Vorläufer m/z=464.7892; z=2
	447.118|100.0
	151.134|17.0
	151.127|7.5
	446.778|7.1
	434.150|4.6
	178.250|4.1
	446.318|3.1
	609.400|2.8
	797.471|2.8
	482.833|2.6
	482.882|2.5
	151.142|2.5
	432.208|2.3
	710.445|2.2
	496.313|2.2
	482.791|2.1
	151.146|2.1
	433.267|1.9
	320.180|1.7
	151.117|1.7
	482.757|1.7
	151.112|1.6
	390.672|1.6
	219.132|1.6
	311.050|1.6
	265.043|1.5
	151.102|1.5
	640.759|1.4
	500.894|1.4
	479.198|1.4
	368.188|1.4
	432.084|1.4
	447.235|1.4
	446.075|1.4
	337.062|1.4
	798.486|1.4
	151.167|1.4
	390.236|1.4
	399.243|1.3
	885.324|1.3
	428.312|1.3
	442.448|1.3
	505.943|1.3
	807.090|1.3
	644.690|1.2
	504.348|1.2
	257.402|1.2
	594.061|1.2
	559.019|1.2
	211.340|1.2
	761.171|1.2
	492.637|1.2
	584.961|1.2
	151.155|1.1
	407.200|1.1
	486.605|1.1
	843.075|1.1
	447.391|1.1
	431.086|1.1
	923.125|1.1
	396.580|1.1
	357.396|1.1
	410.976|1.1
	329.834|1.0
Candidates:
  LPATILTSL (0.90)
Mods: none
Chemical formula: C43H77N9O13
Theoretical neutral mass: 927.5641 Da
Precursor mass error: -0.3 ppm
Intensity explained: 7%
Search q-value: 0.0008
Species: Homo sapiens
Order not shown by the fragments: L1-I5
Peak labels: b6 609.400, b8 797.471, b7 710.445, b5 496.313, y4 433.267, y3 320.180, y2 219.132

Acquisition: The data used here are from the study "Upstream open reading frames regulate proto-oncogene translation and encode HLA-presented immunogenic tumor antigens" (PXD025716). Derived from Homo sapiens. The peptides went into the measurement without being digested by a protease. Acquired with CID fragmentation.